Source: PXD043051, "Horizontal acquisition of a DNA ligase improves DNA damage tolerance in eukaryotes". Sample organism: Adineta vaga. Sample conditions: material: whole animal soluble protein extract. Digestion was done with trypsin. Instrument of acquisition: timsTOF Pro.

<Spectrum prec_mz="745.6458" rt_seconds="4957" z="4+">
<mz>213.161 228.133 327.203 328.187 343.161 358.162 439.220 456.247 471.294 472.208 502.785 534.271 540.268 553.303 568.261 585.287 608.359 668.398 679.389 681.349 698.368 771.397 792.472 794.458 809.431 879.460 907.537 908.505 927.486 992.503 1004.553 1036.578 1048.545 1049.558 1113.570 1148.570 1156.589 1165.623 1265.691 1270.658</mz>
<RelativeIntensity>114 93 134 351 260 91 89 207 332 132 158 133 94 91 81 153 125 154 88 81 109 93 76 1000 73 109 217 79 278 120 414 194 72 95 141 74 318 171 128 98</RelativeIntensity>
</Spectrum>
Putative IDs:
#1 VIDINLSELEPHVNGPFTPDLAHPIGK[Carbamidomethyl] (prob. 30%)
Observed mass: 2978.554 Da
Peaks accounted for: y4 (471.294); y5 +H (608.359); y6 +A (679.389); y7 +L (792.472); y9 +PD (1004.553); y9(2+) (502.785); y10(2+) +T (553.303); y17(2+) (927.486); y19(2+) +LE (1048.545); y21(2+) +SE (1156.589); y21(3+) (771.397); b2 +VI (213.161); b3 +D (328.187); b6 +INL (668.398); internal DIN (343.161); internal IDIN (456.247); internal PDLAH (534.271)